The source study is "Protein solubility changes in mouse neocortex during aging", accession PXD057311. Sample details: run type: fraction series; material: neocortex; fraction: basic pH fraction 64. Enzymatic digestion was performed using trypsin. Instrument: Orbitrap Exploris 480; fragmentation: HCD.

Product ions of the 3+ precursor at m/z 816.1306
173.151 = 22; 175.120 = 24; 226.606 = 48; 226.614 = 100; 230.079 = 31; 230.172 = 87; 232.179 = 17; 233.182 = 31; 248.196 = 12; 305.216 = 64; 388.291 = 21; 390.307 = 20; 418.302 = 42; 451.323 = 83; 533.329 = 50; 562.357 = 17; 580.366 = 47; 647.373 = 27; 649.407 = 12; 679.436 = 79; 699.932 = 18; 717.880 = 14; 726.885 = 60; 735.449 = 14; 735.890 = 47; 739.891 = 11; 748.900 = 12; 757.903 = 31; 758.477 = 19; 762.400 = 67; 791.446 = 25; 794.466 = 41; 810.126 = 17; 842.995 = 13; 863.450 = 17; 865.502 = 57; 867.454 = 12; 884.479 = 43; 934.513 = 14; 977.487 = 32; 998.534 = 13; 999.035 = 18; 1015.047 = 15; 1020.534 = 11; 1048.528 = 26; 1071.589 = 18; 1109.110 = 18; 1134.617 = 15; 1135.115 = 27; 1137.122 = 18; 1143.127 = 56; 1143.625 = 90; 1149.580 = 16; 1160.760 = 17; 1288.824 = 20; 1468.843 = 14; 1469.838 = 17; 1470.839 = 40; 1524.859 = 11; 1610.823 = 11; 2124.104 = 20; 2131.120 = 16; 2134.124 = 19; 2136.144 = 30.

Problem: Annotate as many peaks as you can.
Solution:
451.323: y1
580.366: y2
679.436: y3
794.466: y4
865.502: y5
649.407: y6++
699.932: y7++
735.449: y8++
842.995: y10++
1015.047: y13++
418.302: b1
533.329: b2
647.373: b3
762.400: b4
863.450: b5
977.487: b6
1048.528: b7
1149.580: b8
791.446: b9++
884.479: b11++
998.534: b13++
562.357: y2-H2O
390.307: a1
1020.534: a7
810.126: prec-H2O+++
230.079: DN internal
305.216: whole tag
999.035: b13++ isotope

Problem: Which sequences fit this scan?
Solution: [TMTpro]-LDNDTNATK[TMTpro]ADVEK[TMTpro]
Probability correct: 99%

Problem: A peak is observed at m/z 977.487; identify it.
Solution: The peak at m/z 977.487 comes from b6, that is, the first 6 residues (LDNDTN), charge 1+.